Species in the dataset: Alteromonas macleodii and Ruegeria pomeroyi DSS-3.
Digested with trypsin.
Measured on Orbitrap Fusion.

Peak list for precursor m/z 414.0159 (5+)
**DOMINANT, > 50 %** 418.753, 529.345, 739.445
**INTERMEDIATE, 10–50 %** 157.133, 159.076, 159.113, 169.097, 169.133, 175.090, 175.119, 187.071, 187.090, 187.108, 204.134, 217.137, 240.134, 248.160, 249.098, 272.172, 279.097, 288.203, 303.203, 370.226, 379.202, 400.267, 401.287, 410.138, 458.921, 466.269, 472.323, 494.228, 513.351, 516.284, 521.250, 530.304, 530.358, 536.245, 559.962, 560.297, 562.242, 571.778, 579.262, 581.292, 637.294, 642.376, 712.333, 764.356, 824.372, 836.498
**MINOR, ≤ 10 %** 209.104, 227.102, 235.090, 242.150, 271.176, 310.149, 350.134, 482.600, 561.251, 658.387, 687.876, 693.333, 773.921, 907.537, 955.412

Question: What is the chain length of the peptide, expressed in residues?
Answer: A total of 19 residues.

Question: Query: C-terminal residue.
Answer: Arginine (R).

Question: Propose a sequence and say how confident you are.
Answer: VSAMMTAHSDKAPPELKPR
Chance of being right: 99%

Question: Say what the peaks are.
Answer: 175.119 y1, 272.172 y2, 400.267 y3, 513.351 y4, 739.445 y6, 370.226 y6++, 836.498 y7, 418.753 y7++, 907.537 y8, 687.876 y12++, 458.921 y12+++, 482.600 y13+++, 773.921 y14++, 516.284 y14+++, 559.962 y15+++, 187.108 b2, 169.097 b2-H2O, 240.134 b3-H2O, 159.113 a2, 310.149 int TAH, 560.297 y15+++ M+1

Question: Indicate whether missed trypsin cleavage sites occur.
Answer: 1 left uncut: after K11.

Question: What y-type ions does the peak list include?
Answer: y1, y2, y3, y4, y6, y7, y8, y12, y13, y14 and y15.